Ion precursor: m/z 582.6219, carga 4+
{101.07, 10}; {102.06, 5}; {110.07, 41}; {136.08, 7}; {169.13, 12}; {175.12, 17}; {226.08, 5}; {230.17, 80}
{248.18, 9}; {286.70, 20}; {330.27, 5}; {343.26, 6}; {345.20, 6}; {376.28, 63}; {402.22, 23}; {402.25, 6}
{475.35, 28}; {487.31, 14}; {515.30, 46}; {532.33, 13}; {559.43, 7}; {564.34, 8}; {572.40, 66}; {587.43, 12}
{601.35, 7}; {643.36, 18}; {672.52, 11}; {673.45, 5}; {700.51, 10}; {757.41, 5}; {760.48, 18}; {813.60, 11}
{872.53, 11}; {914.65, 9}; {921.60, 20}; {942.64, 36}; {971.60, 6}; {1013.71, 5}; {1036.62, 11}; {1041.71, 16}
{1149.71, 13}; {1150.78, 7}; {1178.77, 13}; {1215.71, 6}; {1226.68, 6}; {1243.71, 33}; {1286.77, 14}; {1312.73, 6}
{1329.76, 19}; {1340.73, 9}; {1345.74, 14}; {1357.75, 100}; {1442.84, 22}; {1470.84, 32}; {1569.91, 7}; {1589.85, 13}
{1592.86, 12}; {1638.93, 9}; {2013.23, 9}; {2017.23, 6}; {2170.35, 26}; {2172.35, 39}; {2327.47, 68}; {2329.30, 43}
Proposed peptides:
* [+229.1629]-K[+229.1629]ILEVHIDK[+229.1629]GMK[+229.1629] (98%)
Formula: C95[13C]16H191N21[15N]4O25S | Calculated monoisotopic mass: 2326.4582 Da | Share of listed intensity explained: 37% | Backbone bonds with an ion: 10 of 11 | Protein match: DnaJ homolog subfamily A member 1 (DNAJA1, P31689) | Protein's organism: Homo sapiens | Measured neutral mass: 2326.458 Da
Peak identities:
{101.07, 10} ?; {102.06, 5} imm. E; {110.07, 41} imm. H; {136.08, 7} ?; {169.13, 12} ?; {175.12, 17} ?; {226.08, 5} ?; {230.17, 80} cleaved tag
{248.18, 9} ?; {286.70, 20} ?; {330.27, 5} ?; {343.26, 6} ?; {345.20, 6} ?; {376.28, 63} y1; {402.22, 23} ?; {402.25, 6} ?
{475.35, 28} ?; {487.31, 14} ?; {515.30, 46} ?; {532.33, 13} ?; {559.43, 7} a1; {564.34, 8} y3; {572.40, 66} ?; {587.43, 12} b1
{601.35, 7} ?; {643.36, 18} ?; {672.52, 11} a2; {673.45, 5} ?; {700.51, 10} b2; {757.41, 5} ?; {760.48, 18} ?; {813.60, 11} b3
{872.53, 11} ?; {914.65, 9} a4; {921.60, 20} y4; {942.64, 36} b4; {971.60, 6} ?; {1013.71, 5} a5; {1036.62, 11} y5; {1041.71, 16} b5
{1149.71, 13} y6; {1150.78, 7} a6; {1178.77, 13} b6; {1215.71, 6} ?; {1226.68, 6} ?; {1243.71, 33} ?; {1286.77, 14} y7; {1312.73, 6} ?
{1329.76, 19} ?; {1340.73, 9} ?; {1345.74, 14} ?; {1357.75, 100} ?; {1442.84, 22} ?; {1470.84, 32} ?; {1569.91, 7} ?; {1589.85, 13} ?
{1592.86, 12} ?; {1638.93, 9} ?; {2013.23, 9} ?; {2017.23, 6} ?; {2170.35, 26} ?; {2172.35, 39} ?; {2327.47, 68} precursor; {2329.30, 43} ?

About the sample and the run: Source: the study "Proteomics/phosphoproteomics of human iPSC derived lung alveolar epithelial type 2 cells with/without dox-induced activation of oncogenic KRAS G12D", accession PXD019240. organism=Homo sapiens. The sample: strain: iPSC line with NKX2-1 GFP and SFTPC tdTomato reporters; material: iPSC-derived alveolar epithelial type 2 cells; genotype: doxycycline-inducible KRAS G12D in AAVS1; extract: whole proteome; tmt mix: doxycycline vs vehicle. Protease: trypsin. Recorded on Q Exactive HF-X. Multiply charged fragments may be listed at their singly charged m/z, since the data were charge-deconvoluted.